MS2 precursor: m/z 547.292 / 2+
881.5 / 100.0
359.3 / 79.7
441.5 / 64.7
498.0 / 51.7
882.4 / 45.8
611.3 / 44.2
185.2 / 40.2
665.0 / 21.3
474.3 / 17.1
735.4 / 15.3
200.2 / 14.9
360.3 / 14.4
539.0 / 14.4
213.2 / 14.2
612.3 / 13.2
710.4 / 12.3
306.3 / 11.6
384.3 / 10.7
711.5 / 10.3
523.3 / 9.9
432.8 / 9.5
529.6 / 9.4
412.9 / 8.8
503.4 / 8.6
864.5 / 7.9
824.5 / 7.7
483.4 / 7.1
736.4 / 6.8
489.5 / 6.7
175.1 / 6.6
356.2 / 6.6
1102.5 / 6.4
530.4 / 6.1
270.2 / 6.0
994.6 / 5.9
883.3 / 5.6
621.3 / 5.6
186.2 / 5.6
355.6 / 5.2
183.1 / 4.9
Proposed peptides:
  VIGNVHDPSR (secure)
Formula: C46H76N16O15
Monoisotopic mass: 1092.5676 Da
Explained intensity: 81%
Backbone bonds with an ion: 8 of 9
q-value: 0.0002
Observed mass: 1092.569 Da
Order not fixed by the main ion series: P8-S9
Peak assignments:
* 881.5 = y8
* 359.3 = y3
* 441.5 = y8^2+
* 498.0 = y9^2+
* 882.4 = y8 isotope
* 611.3 = y5
* 185.2 = a2
* 474.3 = y4
* 735.4 = b7
* 360.3 = y3 isotope
* 213.2 = b2
* 612.3 = y5 isotope
* 710.4 = y6
* 306.3 = y5^2+
* 384.3 = b4
* 412.9 = y7^2+
* 864.5 = y8-NH3
* 824.5 = y7
* 483.4 = b5
* 736.4 = b7 isotope
* 175.1 = y1
* 356.2 = a4
* 270.2 = b3
* 994.6 = y9
* 355.6 = y6^2+

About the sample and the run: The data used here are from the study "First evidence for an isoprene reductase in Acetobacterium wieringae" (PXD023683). Recorded for this sample: organism: enrichment culture (Acetobacterium wieringae and Comamonas sp.); material: cells; medium: H2/bicarbonate minimal medium; treatment: no isoprene; time: 10 days. Proteins were subjected to digestion with trypsin. Fragment spectra were generated by HCD and measured on Orbitrap Fusion Lumos. Fragment m/z values are accurate only to about 0.5.